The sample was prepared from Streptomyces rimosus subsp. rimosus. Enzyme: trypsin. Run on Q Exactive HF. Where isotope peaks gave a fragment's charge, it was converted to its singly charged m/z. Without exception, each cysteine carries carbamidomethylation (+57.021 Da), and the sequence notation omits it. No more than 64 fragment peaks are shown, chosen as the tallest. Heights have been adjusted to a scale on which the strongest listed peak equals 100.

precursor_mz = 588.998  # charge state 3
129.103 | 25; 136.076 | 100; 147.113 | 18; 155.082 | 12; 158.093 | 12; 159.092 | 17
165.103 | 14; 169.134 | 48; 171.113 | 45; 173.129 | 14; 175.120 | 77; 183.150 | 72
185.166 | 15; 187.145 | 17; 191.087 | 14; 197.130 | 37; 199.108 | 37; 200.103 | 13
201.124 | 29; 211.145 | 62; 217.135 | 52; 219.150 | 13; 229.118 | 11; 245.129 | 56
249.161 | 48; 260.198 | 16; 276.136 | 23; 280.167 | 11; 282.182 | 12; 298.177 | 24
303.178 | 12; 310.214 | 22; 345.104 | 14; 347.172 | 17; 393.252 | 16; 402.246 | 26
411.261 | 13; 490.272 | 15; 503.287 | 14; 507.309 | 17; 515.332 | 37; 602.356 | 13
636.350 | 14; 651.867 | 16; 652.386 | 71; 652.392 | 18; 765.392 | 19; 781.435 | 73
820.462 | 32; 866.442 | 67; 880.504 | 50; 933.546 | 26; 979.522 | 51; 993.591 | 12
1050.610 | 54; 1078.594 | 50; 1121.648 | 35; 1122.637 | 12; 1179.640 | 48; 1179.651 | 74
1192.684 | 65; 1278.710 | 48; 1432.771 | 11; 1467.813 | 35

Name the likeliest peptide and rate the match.
TPVFQAAGLVEHLVQR
ID confidence: firm, 99%

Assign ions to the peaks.
175.12 y1+ | 303.18 y2+ | 402.25 y3+ | 515.33 y4+ | 652.39 y5+ | 781.44 y6+ | 880.50 y7+ | 993.59 y8+ | 1050.61 y9+ | 1121.65 y10+ | 1192.68 y11+ | 1467.81 y13+ | 199.11 b2+ | 298.18 b3+ | 158.09 y1-NH3+ | 651.87 y12-H2O++ | 280.17 b3-H2O+ | 171.11 a2+ | 200.10 internal AAG | 347.17 internal FQA

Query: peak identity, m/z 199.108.
You are looking at b2+ at m/z 199.108, which corresponds to the first 2 residues (TP), charge 1+.

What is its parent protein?
DUF1611 domain-containing protein (SRIMR7_33125, A0ABY3Z9L2), residues 225 to 240.

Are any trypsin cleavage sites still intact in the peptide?
Count: 0.

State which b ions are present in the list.
b2 and b3.